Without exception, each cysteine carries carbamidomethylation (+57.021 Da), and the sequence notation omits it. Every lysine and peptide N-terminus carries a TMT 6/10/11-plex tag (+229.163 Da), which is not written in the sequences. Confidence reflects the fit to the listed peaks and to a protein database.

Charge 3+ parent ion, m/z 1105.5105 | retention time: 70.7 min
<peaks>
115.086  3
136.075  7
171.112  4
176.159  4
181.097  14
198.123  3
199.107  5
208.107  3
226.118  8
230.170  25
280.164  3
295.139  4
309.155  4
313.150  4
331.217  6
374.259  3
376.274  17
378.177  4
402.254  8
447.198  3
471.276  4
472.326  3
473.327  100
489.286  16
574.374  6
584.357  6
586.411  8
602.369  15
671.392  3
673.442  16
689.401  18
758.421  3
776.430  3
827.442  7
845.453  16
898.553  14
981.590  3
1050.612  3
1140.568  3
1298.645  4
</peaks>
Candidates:
1) TASISSS(+79.97)PSEGTPTVGSYGCT(+79.97)PQSLPK: tentative
2) TASISSS(+79.97)PSEGT(+79.97)PTVGSYGCTPQSLPK: doubtful
3) TASISSSPSEGT(+79.97)PTVGSYGCT(+79.97)PQSLPK: doubtful
4) TASISSS(+79.97)PSEGTPTVGS(+79.97)YGCTPQSLPK: doubtful
Same sequence; the site is what is uncertain.
Precursor neutral mass: 3313.510 Da
Annotation, taking the likeliest candidate: 136.075 [Y immonium], 171.112 [internal TP-CO], 181.097 [internal TP-H2O], 198.123 [internal PQ-CO], 199.107 [internal TP], 226.118 [internal PQ], 230.170 [cleaved tag], 295.139 [internal PQS-H2O], 313.150 [internal PQS], 331.217 [b(1)+], 374.259 [a(2)+], 376.274 [y(1)+], 402.254 [b(2)+], 471.276 [b(3)-H2O+], 473.327 [y(2)+], 489.286 [b(3)+], 574.374 [a(4)+], 584.357 [b(4)-H2O+], 586.411 [y(3)+], 602.369 [b(4)+], 671.392 [b(5)-H2O+], 673.442 [y(4)+], 689.401 [b(5)+], 758.421 [b(6)-H2O+], 776.430 [b(6)+], 845.453 [b(7)-H3PO4+], 898.553 [y(6)+], 981.590 [y(7)-H3PO4+]

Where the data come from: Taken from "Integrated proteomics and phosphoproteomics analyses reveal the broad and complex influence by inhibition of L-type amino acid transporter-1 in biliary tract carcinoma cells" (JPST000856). The sample analysed here came from Homo sapiens. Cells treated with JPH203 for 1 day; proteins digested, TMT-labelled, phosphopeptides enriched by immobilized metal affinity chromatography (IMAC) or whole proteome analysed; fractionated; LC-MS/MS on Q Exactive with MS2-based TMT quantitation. Sample details: strain: KKU-100; material: biliary tract cancer cells; extract: IMAC phosphopeptide enrichment. Protein cleavage by trypsin. MS/MS acquired on Q Exactive.